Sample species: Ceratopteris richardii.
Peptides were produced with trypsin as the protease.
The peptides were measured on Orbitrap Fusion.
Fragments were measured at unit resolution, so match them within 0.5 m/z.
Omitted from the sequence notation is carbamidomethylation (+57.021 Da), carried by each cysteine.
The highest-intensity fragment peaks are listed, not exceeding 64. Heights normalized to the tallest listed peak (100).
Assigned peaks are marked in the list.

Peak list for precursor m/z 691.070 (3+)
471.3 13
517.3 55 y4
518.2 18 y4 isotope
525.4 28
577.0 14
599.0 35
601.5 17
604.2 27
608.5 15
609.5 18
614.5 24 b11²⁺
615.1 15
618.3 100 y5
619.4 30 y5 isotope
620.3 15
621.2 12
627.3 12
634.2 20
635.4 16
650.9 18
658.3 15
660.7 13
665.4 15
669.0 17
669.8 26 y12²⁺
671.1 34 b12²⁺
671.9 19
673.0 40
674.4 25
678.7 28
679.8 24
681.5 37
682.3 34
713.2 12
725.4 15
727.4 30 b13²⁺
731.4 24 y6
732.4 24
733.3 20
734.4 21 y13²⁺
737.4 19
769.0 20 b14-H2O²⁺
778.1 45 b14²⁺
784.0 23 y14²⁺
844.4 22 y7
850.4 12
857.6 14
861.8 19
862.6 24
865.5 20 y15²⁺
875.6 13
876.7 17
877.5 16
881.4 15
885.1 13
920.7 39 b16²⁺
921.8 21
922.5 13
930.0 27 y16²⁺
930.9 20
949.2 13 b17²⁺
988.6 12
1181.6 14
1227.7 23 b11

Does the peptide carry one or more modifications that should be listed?
No, none to report.

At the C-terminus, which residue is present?
It is arginine (R).

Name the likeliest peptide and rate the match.
1. VLEYVEGKPLVLLTWVGR (prob. 99%)

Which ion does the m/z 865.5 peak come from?
The peak at m/z 865.5 is y15²⁺: the last 15 residues (YVEGKPLVLLTWVGR), charge 2+.